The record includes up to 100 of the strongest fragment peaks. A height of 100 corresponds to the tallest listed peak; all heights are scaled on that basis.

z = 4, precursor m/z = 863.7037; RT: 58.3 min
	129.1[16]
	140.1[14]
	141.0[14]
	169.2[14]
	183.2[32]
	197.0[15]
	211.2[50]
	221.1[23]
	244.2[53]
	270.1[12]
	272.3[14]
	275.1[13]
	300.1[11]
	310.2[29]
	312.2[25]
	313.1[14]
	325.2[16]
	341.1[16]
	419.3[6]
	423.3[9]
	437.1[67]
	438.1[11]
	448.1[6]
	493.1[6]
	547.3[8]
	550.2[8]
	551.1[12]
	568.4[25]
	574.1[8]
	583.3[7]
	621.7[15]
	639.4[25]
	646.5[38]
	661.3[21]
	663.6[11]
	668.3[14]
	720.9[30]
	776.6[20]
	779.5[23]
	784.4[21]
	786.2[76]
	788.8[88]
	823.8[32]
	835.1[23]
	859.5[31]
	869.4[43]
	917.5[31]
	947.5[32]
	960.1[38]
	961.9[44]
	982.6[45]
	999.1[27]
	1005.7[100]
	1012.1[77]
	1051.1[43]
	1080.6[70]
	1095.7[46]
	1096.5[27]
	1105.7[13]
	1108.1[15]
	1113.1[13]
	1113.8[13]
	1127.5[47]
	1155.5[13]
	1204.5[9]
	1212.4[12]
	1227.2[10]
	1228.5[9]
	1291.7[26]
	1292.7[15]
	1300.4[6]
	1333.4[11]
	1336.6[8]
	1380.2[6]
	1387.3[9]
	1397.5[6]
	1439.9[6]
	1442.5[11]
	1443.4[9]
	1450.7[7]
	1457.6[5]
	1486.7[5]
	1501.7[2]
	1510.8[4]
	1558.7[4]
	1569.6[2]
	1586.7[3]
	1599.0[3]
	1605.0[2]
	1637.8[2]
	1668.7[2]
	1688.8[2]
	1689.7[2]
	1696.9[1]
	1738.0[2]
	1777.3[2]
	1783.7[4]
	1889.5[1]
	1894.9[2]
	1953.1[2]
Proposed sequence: IWHHTFYNELRVAPEEHPVLLTEAPLNPK with an M+1 precursor
How sure: 0.85
Close rivals: anything else, 0.15
Modified residues: none | Molecular formula: C161H240N42O43 | Monoisotopic mass: 3449.7884 Da | Matched intensity: 52% | Precursor neutral mass: 3450.786 Da (M+1 peak) | Order not shown by the fragments: I1-W2, T5-E9, L10-E15, P18-V19, T22-E23, P25-N27, P28-K29
Ion assignments:
  1005.7 y26+++
  1012.1 b16++
  786.2 b19+++
  1080.6 b17++
  437.1 b3+
  244.2 y2+
  1095.7 y10+
  982.6 y9+
  961.9 b24+++
  869.4 y8+
  960.1 y25+++
  646.5 y12++
  947.5 b15++
  823.8 b20+++
  720.9 b17+++
  1096.5 y10+ M+1
  1291.7 y12+ or b21++
  639.4 y6+
  568.4 y5+
  779.5 y14++
  341.1 y3-NH3+
  129.1 y1-H2O+
  272.3 a2+
  1333.4 b22-H2O++
  438.1 b3+ M+1
  1442.5 b24++
  300.1 b2+
  1228.5 b9+
  419.3 b3-H2O+

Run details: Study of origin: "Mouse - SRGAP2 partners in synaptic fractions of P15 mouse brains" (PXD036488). Species: Mus musculus. Digestion was done with trypsin. MS2 spectra: HCD, acquired on Orbitrap Fusion. Expect fragment mass errors of up to 0.5 m/z.